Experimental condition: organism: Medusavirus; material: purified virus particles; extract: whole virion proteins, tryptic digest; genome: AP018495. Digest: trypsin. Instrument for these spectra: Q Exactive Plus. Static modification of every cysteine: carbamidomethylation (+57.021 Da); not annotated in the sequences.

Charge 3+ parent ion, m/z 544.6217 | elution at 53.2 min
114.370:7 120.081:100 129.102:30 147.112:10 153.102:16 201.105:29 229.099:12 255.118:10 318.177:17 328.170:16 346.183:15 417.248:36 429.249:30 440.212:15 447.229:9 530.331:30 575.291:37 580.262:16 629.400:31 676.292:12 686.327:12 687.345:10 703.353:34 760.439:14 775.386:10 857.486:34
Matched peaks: 147.112 -> y1, 318.177 -> y3, 417.248 -> y4, 530.331 -> y5, 629.400 -> y6, 760.439 -> y7, 857.486 -> y8, 429.249 -> y8 2+, 676.292 -> b6, 129.102 -> y1-H2O, 328.170 -> internal-VPM
Putative peptide: VKDMDSVPMVLVGNK 99%
Formula: C70H122N18O22S2; Precursor mass error: +0.6 ppm; Explained intensity: 44%; Neutral mass: 1630.843 Da; Order taken from the database: V1-S6, G13-N14